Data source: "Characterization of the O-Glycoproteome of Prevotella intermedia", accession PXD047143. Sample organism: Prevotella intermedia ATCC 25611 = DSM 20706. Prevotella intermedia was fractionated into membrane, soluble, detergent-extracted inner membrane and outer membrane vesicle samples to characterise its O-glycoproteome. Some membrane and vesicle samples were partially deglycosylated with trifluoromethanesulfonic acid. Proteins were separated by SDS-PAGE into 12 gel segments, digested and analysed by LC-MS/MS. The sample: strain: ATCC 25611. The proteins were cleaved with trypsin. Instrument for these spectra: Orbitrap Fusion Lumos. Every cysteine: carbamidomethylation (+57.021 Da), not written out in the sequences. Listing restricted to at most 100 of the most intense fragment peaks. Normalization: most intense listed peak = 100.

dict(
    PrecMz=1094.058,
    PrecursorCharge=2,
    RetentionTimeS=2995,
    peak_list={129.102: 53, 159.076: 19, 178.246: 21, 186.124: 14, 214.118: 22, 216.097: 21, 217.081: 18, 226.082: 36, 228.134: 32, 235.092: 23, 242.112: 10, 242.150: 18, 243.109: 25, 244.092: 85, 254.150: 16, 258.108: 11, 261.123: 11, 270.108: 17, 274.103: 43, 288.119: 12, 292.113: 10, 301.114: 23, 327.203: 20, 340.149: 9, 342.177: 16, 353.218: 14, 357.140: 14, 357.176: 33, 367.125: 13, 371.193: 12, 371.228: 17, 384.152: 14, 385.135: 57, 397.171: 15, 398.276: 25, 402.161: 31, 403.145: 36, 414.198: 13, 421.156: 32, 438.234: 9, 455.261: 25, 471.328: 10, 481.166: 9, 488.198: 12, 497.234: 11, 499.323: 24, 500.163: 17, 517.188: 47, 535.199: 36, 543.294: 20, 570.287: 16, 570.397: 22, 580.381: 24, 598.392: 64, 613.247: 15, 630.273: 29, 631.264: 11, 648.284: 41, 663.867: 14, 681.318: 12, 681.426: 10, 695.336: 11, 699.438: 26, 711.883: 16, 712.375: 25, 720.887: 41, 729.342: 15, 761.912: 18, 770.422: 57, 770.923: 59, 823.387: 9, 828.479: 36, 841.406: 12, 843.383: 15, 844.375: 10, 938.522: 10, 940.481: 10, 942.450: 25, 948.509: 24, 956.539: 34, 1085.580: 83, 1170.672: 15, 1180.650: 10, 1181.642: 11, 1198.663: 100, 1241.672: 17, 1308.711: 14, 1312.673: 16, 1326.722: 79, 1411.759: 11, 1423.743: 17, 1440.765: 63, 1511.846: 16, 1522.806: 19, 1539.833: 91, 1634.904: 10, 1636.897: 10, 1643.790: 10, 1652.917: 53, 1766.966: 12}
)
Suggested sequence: KVGLTVTEQELQNVLNEGTD [99%]
Mods: none
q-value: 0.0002
Peptide ends: one end was not made by the enzyme
Residues the ladder does not order: K1-L4, T19-D20
Marked peaks: 1198.663: b11, 1539.833: b14, 244.092: int(NE), 1085.580: b10, 1326.722: b12, 598.392: b6, 1440.765: b13, 770.923: b14++ M+1, 770.422: b14++, 1652.917: b15, 517.188: y5-H2O, 274.103: y3-H2O, 720.887: b13++, 648.284: y6, 535.199: y5, 828.479: b8, 403.145: y4-H2O, 226.082: int(NE-H2O), 956.539: b9, 357.176: int(LNE), 421.156: y4, 228.134: int(LN), 402.161: int(NEGT), 630.273: y6-H2O, 699.438: b7, 712.375: b13-NH3++, 455.261: int(LQNV), 398.276: b4, 243.109: int(QN), 580.381: b6-H2O, 948.509: b17++, 499.323: b5, 301.114: int(NEG), 235.092: y2, 570.397: a6, 214.118: int(NV), 216.097: int(NE-CO), 543.294: b10++, 327.203: int(NVL), 1522.806: b14-NH3, 159.076: int(GT), 217.081: y2-H2O, 761.912: b14-NH3++, 242.150: int(LQ), 1423.743: b13-NH3, 270.108: int(EGT-H2O), 371.228: int(VGLT), 342.177: int(QNV), 1511.846: a14, 711.883: b13-H2O++, 729.342: y7-H2O, 843.383: y8-H2O, 1170.672: a11, 663.867: b12++, 186.124: int(NV-CO), 1308.711: b12-H2O, 414.198: int(LNEG), 488.198: int(TEQE), 371.193: int(QEL), 1766.966: b16, 288.119: int(EGT), 258.108: int(EQ), 1181.642: b11-NH3, 292.113: y3, 938.522: b9-H2O, 471.328: a5, 1180.650: b11-H2O, 681.426: b7-H2O, 1634.904: b15-H2O